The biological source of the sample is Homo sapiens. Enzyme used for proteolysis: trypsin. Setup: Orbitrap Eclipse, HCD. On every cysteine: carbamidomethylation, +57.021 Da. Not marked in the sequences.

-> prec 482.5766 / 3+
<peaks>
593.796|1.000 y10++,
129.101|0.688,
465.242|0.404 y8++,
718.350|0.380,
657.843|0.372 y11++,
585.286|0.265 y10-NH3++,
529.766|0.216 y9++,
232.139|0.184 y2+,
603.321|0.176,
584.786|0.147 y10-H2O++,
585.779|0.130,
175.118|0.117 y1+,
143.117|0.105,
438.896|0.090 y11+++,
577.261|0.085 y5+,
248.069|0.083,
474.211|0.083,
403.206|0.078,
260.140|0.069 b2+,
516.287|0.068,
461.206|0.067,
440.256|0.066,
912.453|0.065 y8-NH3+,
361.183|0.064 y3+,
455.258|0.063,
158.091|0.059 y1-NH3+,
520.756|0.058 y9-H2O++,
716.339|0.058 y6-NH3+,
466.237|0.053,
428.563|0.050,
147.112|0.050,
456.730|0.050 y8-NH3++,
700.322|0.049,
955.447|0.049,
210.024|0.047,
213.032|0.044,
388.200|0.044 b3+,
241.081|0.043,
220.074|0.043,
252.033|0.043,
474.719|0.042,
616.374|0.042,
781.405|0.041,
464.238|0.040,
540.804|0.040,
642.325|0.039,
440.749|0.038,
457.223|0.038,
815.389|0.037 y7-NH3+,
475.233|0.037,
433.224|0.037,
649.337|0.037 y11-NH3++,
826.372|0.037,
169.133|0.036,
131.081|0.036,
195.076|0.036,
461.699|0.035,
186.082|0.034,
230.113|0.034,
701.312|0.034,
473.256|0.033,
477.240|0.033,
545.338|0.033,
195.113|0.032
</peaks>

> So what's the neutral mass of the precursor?
The expression (m/z − 1.00728) × 3 evaluates to 1444.708 Da.

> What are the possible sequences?
* MKQEPVRSEEGR: 99%
Probable second peptide in the scan: SCDSLNNR/2 at m/z 483.21, with b2+ (248.069) | y3+ (403.206) | y4+ (516.287) | y5+ (603.321) | y6+ (718.350)